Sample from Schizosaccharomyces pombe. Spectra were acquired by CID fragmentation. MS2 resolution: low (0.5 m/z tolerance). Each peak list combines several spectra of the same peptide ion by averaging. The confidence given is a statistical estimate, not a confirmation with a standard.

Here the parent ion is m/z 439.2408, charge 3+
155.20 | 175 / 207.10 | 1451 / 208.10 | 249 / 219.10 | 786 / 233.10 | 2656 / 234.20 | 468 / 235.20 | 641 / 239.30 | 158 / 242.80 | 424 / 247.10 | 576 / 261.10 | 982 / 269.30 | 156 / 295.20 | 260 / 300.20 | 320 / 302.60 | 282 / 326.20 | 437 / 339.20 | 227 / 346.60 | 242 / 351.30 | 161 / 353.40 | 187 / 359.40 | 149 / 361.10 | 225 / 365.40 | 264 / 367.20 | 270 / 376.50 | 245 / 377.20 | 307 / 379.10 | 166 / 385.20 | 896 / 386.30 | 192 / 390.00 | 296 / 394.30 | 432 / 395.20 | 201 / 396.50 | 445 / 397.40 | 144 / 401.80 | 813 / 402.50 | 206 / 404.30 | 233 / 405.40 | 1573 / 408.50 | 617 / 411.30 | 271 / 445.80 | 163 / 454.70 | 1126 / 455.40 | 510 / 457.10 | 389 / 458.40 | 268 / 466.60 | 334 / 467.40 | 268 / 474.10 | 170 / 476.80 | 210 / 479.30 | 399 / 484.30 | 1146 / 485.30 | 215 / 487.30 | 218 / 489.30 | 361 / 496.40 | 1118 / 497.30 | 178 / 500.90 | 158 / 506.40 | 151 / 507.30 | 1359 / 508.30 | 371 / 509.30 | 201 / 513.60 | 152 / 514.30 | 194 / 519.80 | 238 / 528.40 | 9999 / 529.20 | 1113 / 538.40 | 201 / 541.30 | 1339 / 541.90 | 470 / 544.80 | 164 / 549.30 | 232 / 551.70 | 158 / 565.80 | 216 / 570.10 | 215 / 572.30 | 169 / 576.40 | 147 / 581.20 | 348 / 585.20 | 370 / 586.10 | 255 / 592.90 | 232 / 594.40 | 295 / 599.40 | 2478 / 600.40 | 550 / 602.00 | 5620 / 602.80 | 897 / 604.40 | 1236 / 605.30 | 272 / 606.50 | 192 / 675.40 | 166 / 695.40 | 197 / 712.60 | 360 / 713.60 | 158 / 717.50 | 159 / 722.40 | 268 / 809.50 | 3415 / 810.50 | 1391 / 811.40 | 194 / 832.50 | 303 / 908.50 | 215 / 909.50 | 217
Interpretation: LFM[Oxidation]VPLDVTHK (almost certain, 99%)
Mods: oxidation on M3 | Theoretical neutral mass: 1314.7006 Da | Explained intensity: 56% | Backbone bonds with an ion: 8 of 10 | From protein: Uncharacterized protein C17G8.02 (SPAC17G8.02, Q10314) | Residues: 201-211 | Species: Schizosaccharomyces pombe
Fragment annotation:
| m/z | ion |
|---|---|
| 261.10 | b2 |
| 300.20 | y5²⁺ |
| 367.20 | y3-H2O |
| 385.20 | y3 |
| 386.30 | y3 iso1 |
| 401.80 | y10³⁺ |
| 405.40 | y7²⁺ |
| 454.70 | y8²⁺ |
| 484.30 | y4 |
| 485.30 | y4 iso1 |
| 489.30 | b4-H2O |
| 507.30 | b4 |
| 508.30 | b4 iso1 |
| 528.40 | y9²⁺ |
| 599.40 | y5 |
| 600.40 | y5 iso1 |
| 602.00 | y10²⁺ |
| 604.40 | b5 |
| 605.30 | b5 iso1 |
| 809.50 | y7 |
| 810.50 | y7 iso1 |
| 832.50 | b7 |
| 908.50 | y8 |